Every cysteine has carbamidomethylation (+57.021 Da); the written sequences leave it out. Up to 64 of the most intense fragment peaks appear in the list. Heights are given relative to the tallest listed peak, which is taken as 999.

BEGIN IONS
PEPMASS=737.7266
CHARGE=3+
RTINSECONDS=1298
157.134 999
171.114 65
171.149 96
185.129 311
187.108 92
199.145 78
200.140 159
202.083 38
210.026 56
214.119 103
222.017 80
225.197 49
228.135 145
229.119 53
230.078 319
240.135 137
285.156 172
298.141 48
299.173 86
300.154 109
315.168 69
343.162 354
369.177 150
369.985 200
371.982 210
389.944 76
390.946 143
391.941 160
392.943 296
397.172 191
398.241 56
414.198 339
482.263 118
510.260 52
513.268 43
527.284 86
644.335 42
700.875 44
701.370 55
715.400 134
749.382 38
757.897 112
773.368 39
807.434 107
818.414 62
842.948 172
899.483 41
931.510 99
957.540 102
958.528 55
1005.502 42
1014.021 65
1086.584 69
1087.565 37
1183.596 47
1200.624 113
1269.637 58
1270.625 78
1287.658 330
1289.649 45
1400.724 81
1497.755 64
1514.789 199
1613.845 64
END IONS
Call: AIDNLAVNLSNENKKSEIE[-18.0106]K
Confidence: 75%
Could also be: AIDNLAVNLSNENKKSE[-18.0106]IEK (5%)
What each peak is for the leading candidate: y6 (715.40) | y8 (957.54) | y9 (1086.58) | y10 (1200.62) | y11 (1287.66) | y11 2+ (644.34) | y12 (1400.72) | y12 2+ (700.88) | y13 (1514.79) | y13 2+ (757.90) | y14 (1613.85) | y14 2+ (807.43) | y15 2+ (842.95) | y16 2+ (899.48) | y18 2+ (1014.02) | b2 (185.13) | b3 (300.15) | b4 (414.20) | b5 (527.28) | y2-H2O (240.14) | y4-H2O (482.26) | y5-H2O 2+ (285.16) | y10-NH3 (1183.60) | y11-H2O (1269.64) | y11-NH3 (1270.63) | y13-NH3 (1497.76) | y13-NH3 2+ (749.38) | y18-NH3 2+ (1005.50) | b4-NH3 (397.17) | b5-NH3 (510.26) | a2 (157.13) | internal AV (171.11) | internal NL-CO (200.14) | internal SN (202.08) | internal VN (214.12) | internal NL (228.14) | internal ID (229.12) | internal DN (230.08) | internal NLA (299.17) | internal NLS (315.17) | internal IDN (343.16) | internal NLAV (398.24) | y12 2+ 13C (701.37)

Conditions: The digest was prepared with trypsin. MS/MS on Q Exactive HF, fragmentation by HCD.